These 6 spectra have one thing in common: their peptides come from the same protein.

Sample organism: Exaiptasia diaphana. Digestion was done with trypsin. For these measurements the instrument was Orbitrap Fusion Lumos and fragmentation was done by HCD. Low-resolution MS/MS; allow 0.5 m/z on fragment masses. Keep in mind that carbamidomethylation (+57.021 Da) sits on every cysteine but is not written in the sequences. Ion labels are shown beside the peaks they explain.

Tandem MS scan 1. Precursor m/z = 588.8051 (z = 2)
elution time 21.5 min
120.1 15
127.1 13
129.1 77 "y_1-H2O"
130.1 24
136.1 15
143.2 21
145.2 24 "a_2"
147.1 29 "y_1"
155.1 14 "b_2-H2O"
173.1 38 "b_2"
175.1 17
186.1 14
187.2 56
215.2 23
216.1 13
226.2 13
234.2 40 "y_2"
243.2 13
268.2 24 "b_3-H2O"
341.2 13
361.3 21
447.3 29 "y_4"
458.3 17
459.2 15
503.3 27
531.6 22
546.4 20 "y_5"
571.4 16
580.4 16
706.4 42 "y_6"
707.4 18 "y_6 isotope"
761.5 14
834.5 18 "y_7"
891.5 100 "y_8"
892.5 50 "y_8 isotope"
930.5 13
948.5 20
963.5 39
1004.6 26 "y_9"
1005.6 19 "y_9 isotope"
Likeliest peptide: ATLGQCVNVSK (prob. 0.99)

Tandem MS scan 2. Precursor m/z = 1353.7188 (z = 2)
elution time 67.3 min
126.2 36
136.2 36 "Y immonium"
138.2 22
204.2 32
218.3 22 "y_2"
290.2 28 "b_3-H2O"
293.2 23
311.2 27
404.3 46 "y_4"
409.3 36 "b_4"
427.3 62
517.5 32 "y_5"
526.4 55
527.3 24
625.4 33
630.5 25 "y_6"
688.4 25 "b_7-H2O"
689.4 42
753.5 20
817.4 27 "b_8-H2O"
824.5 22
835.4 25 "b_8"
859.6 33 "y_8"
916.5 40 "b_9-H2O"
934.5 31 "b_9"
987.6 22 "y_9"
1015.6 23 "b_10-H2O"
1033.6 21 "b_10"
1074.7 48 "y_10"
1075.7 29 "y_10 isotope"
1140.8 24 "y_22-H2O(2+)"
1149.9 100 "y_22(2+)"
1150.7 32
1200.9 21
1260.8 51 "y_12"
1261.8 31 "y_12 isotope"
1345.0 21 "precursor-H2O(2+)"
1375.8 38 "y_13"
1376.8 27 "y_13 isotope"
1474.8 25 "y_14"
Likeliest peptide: GSYTPSLEVVQAVDSVSKNDILSVAK (prob. 0.99)

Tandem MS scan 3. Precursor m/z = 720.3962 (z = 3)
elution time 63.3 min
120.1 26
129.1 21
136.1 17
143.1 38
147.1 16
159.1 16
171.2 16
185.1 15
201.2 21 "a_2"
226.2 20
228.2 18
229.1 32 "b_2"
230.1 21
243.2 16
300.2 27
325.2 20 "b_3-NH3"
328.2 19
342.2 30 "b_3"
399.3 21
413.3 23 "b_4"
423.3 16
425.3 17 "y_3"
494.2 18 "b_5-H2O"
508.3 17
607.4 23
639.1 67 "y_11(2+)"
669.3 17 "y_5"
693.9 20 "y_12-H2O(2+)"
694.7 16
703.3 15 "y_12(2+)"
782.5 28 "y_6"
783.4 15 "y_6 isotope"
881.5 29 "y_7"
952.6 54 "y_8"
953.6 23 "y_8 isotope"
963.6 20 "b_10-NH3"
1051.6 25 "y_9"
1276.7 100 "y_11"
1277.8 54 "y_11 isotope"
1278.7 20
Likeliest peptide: LDLAVAATQPQVAVLEDLHR (prob. 0.99)

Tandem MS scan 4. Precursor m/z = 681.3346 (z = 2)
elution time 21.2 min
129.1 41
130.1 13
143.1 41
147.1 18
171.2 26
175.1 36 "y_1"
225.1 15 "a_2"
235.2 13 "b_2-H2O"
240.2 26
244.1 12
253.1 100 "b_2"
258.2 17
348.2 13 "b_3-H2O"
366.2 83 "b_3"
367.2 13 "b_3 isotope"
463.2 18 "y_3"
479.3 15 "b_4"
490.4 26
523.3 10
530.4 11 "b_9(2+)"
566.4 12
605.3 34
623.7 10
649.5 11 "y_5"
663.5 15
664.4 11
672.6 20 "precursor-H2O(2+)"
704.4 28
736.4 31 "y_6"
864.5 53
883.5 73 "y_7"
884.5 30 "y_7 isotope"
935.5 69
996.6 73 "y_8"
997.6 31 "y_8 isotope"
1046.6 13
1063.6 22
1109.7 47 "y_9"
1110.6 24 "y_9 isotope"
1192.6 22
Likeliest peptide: DHLIFSADCKR (prob. 0.99)

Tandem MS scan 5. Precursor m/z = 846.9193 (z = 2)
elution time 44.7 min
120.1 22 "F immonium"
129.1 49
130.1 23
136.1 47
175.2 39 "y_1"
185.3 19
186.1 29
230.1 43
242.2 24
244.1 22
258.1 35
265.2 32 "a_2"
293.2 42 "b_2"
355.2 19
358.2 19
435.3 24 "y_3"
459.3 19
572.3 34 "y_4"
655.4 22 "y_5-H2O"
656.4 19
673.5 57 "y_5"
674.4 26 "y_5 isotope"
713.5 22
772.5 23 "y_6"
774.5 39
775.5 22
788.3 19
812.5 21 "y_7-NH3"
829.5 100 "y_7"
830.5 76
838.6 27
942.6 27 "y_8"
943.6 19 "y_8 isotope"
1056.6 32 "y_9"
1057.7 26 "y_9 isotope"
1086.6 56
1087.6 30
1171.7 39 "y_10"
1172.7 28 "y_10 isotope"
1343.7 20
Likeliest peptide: YETQDNLGVTHFLR (prob. 0.99)

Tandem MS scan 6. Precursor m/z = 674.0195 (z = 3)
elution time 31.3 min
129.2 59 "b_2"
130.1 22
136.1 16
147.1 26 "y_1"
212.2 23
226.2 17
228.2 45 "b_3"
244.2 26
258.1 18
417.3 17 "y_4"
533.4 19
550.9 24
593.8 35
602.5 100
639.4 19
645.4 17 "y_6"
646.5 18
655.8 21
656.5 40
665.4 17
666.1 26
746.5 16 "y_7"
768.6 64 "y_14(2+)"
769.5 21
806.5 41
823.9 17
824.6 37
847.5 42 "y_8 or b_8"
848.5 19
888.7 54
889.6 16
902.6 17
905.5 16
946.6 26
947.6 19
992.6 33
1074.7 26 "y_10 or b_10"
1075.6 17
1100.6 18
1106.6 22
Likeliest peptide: GAVQEPQHVQVTTLDNGVK (prob. 0.99)

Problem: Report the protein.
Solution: Uncharacterized protein (A0A913YMC4).

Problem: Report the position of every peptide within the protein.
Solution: GAVQEPQHVQVTTLDNGVK (44-62), YETQDNLGVTHFLR (85-98), DHLIFSADCKR (131-141), LDLAVAATQPQVAVLEDLHR (174-193), ATLGQCVNVSK (369-379), GSYTPSLEVVQAVDSVSKNDILSVAK (420-445).

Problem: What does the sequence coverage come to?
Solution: Covered: 101 of 470 residues = 21%.